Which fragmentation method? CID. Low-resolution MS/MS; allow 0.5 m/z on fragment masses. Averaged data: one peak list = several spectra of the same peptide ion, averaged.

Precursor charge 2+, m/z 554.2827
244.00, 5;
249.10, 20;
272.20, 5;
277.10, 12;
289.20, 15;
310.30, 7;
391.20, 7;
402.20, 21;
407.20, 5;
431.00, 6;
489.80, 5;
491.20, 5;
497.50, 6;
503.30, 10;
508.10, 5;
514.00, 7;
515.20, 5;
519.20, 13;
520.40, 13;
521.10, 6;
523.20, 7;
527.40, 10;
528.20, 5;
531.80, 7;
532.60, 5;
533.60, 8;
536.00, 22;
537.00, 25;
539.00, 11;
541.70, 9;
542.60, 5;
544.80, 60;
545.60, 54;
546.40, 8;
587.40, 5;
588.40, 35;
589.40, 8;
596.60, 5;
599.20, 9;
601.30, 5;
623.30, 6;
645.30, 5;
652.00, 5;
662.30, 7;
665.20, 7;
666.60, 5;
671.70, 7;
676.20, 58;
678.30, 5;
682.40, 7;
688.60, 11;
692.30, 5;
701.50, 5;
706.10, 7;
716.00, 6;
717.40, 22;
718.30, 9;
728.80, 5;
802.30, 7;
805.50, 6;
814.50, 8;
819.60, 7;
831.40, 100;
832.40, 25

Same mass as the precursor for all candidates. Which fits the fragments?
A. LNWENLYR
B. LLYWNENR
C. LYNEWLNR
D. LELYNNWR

LYNEWLNR, option C. Ion matches (b and y): 1 for A, 5 for B, 11 for C and 3 for D.

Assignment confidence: confident
Interpreted peaks: [(249.10, "a2"), (272.20, "y2-NH3"), (277.10, "b2"), (289.20, "y2"), (391.20, "b3"), (402.20, "y3"), (503.30, "b4-NH3"), (520.40, "b4"), (544.80, "prec-H2O++"), (588.40, "y4"), (589.40, "y4 isotope"), (717.40, "y5"), (718.30, "y5 isotope"), (814.50, "y6-NH3"), (831.40, "y6"), (832.40, "y6 isotope")]